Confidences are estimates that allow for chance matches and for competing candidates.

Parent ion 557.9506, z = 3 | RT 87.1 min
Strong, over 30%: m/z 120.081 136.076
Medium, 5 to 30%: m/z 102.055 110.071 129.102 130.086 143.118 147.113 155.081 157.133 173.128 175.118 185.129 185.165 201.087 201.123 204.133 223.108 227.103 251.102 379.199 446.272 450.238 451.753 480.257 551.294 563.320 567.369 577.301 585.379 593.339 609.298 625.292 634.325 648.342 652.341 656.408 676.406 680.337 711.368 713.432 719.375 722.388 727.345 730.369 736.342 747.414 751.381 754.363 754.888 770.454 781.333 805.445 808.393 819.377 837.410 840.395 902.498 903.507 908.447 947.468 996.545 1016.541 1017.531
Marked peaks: 147.113 (y1); 204.133 (y2); 577.301 (y5); 648.342 (y6); 719.375 (y7); 903.507 (y9); 201.123 (b2); 840.395 (b8); 129.102 (y1-H2O); 130.086 (y1-NH3); 754.363 (b15-H2O++); 173.128 (a2); 102.055 (E immonium); 110.071 (H immonium)
Rank 1: LSNM(+15.99)HGLAIAAEMLGK - 90%
PTMs: oxidation on M4 | Error: -11.0 ppm | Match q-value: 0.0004
Probably mixed in: HFGPESVIGAAEYAAR [z=3] - 175.118 (y1); 480.257 (y4); 609.298 (y5); 680.337 (y6); 808.393 (y8)

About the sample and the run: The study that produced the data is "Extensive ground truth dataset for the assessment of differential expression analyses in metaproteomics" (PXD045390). Proteins were cut into peptides with trypsin. Fragmentation by HCD; spectra measured on Orbitrap Exploris 480.